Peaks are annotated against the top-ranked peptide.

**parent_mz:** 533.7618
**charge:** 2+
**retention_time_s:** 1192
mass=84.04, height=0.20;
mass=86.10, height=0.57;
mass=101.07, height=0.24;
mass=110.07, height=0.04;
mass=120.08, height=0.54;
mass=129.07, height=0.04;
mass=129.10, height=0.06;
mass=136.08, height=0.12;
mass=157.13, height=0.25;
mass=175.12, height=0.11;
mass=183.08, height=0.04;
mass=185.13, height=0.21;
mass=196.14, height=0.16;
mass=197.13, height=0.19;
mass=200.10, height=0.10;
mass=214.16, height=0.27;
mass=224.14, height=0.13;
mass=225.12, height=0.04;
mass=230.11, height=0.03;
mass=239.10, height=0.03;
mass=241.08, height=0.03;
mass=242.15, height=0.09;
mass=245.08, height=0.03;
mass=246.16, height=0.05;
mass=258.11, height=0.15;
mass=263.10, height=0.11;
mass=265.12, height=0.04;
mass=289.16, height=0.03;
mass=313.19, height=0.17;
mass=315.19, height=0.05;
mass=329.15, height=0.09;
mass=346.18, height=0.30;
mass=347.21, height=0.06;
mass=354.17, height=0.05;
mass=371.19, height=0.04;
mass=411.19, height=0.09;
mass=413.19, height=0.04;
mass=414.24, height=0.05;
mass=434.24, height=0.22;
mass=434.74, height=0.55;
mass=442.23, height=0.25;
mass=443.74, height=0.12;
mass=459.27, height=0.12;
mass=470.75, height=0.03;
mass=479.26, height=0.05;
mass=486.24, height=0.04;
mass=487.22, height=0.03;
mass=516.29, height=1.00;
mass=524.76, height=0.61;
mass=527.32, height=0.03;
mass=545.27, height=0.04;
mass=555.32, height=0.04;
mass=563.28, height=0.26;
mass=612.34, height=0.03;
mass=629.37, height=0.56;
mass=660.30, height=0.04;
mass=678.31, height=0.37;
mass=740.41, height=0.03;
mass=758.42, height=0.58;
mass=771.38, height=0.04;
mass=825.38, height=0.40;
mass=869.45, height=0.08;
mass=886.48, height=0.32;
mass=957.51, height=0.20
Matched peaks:
parent-H2O 2+: 524.76
immonium L/I: 86.10
immonium F: 120.08
y7: 825.38
y6: 678.31
a2: 214.16
y5: 563.28
a1: 101.07
y4: 434.24
immonium E-H2O: 84.04
b2-H2O: 224.14
y1: 175.12
b2: 242.15
y3: 347.21
y2: 246.16
b2-NH3: 225.12
b4-H2O: 486.24
y7 2+: 413.19
y6-H2O: 660.30
y5-H2O: 545.27
b4-NH3: 487.22
Best match: QLFDESTAR
Estimated probability: 99%
Calculated monoisotopic mass: 1065.5091 Da; Explained intensity: 40%; Cleavages seen: 7 of 8; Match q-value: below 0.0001; Order taken from the database: Q1-L2

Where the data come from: Experimental condition: organism: mouse cecal microbiota; treatment: 100% U-13C glucose labelling; medium: deoxygenated M9 medium with 0.3 g/L sodium thioglycolate; setting: anaerobic incubation. Cleaved with trypsin. Instrument: Orbitrap Fusion Lumos (fragmentation by HCD).